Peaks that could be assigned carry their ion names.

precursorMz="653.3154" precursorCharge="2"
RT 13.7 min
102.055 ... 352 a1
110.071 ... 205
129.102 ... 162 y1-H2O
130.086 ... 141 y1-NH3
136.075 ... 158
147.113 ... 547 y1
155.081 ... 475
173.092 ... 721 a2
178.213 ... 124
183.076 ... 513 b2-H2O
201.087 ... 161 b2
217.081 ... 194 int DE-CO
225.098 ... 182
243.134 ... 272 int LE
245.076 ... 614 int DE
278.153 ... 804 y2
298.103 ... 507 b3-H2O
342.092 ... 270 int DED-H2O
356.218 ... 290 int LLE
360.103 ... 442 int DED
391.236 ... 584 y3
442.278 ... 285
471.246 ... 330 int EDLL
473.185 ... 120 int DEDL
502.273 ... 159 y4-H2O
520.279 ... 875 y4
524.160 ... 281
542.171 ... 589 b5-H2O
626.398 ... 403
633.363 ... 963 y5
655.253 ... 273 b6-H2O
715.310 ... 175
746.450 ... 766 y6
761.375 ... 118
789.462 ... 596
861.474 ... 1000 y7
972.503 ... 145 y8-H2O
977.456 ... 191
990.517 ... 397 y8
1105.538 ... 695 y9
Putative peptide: EADEDLLEIMK (confidence 0.99)
PTMs: none; Calculated mass: 1304.6170 Da; Error: -0.6 ppm; Intensity explained: 80%; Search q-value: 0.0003; Order not shown by the fragments: E1-A2

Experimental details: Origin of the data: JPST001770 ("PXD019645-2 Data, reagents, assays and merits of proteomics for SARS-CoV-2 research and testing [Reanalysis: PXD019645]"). The peptides result from digestion with trypsin. Which instrument? Orbitrap Fusion Lumos.